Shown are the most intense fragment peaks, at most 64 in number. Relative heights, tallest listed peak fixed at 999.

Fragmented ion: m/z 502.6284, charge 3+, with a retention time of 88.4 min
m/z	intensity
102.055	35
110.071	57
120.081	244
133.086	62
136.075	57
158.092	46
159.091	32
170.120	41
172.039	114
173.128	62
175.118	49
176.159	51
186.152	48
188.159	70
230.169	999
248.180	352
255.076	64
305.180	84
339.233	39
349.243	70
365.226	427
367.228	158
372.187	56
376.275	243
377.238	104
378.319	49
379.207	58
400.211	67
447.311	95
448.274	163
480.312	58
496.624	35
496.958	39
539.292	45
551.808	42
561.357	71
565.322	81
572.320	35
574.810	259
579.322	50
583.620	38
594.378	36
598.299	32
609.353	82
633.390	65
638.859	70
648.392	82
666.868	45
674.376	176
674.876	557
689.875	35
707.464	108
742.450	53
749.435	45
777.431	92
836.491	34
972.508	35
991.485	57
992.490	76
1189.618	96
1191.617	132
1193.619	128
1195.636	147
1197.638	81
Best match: (tmt)-FAISELFAK(tmt) with a sodium ion in place of a proton (+21.982 Da) (unlocalised)
Probability correct: 90%
Protein match: Nucleolin (Ncl, P09405); Residues: 327-335
Annotated peaks: y(1) 376.275 | y(2) 447.311 | y(3) 594.378 | y(4) 707.464 | y(8)^2+ 565.322 | b(1) 377.238 | b(2) 448.274 | b(3) 561.357 | b(4) 648.392 | a(1) 349.243 | p-H2O^3+ 496.624 | imm F 120.081 | tag ion 230.169 | p-H2O^3+ iso1 496.958

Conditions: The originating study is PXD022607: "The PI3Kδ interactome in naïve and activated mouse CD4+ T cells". The specimen is from Mus musculus. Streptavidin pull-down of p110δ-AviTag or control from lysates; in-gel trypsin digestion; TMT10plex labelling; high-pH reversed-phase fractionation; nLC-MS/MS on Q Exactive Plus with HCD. Recorded for this sample: material: CD4+ T cell blasts; extract: streptavidin affinity purification; mixed: p110δ-AviTag vs control pull-down, unstimulated vs TCR-stimulated. The proteins had been digested by trypsin. Setup: Q Exactive Plus, HCD.